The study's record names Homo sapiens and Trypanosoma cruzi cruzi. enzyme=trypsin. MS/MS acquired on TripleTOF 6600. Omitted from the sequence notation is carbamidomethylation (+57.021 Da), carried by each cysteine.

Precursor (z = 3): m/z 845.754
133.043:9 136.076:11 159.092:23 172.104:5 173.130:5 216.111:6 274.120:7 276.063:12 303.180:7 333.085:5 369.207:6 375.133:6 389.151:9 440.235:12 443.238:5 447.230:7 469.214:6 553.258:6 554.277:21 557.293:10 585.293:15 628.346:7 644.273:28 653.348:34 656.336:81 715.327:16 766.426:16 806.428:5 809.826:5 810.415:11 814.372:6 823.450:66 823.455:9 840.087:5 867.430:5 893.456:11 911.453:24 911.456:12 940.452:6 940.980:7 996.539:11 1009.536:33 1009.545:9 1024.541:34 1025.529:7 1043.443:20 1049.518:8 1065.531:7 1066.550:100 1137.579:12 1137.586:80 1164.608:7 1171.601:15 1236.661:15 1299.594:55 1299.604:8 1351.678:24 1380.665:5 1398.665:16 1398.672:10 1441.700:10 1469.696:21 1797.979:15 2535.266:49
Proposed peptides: {"VDRDVAPGTLCDVAGWGIVNHAGR": "99%"}
Modifications: only the fixed ones
Cleavages seen: 17 of 23
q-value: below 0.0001
Taxon: Homo sapiens
Observed mass: 2534.240 Da
Fragment assignments:
C(cam) immonium: 133.043
W immonium: 159.092
int(LC): 274.120
int(CD): 276.063
y3: 303.180
int(CDV): 375.133
int(LCD): 389.151
y4: 440.235
b9-H2O++: 447.230
y5: 554.277
b5: 585.293
int(PGTLCD): 644.273
y6: 653.348
b6: 656.336
y7: 766.426
y8-NH3: 806.428
b8: 810.415
y8: 823.455
precursor-NH3+++: 840.087
b9-H2O: 893.456
b9: 911.456
y18++: 940.452
a10: 996.539
y9: 1009.536
b10: 1024.541
y20++: 1025.529
y10-NH3: 1049.518
y10: 1066.550
y11: 1137.586
y12: 1236.661
b12: 1299.604
y13: 1351.678
b13-H2O: 1380.665
b13: 1398.665
a14: 1441.700
b14: 1469.696